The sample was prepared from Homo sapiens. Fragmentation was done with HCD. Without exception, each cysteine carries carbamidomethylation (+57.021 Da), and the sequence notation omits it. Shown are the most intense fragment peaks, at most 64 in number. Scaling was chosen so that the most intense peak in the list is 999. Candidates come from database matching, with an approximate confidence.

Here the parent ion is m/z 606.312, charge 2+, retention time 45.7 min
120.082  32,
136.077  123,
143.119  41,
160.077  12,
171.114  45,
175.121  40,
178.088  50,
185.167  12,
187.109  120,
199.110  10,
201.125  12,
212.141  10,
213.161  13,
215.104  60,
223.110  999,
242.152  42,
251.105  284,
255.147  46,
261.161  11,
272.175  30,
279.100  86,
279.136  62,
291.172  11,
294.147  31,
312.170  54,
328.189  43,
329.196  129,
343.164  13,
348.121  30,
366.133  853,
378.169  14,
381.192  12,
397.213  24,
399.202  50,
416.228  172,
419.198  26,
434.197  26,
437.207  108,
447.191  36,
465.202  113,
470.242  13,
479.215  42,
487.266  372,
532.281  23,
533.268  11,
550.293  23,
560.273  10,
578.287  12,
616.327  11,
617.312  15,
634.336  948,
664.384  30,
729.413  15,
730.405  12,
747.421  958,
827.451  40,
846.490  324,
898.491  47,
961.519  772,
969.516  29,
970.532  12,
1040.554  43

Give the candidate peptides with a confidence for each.
SYDVLFASGPR
How sure: near certain
Alternatives: n/a

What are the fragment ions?
y1 at 175.12; y2 at 272.18; y3 at 329.20; y4 at 416.23; y5 at 487.27; y6 at 634.34; y7 at 747.42; y8 at 846.49; y9 at 961.52; b2 at 251.11; b3 at 366.13; b4 at 465.20; b5 at 578.29; y2-17 at 255.15; y3-17 at 312.17; y4-17 at 399.20; y5-17 at 470.24; y6-18 at 616.33; y6-17 at 617.31; y7-18 at 729.41; b3-18 at 348.12; b4-18 at 447.19; b5-18 at 560.27; a2 at 223.11; a4 at 437.21; a5 at 550.29; internal VL-28 at 185.17; internal DV-28 at 187.11; internal VL at 213.16; internal DV at 215.10; internal LF at 261.16; internal YD at 279.10; internal DVL at 328.19; internal YDV at 378.17; imm. F at 120.08; imm. Y at 136.08
Likely also present: AVAAAYTFLQR [z=2] - b2 at 171.11; b3 at 242.15; y5 at 664.38; y6 at 827.45; y7 at 898.49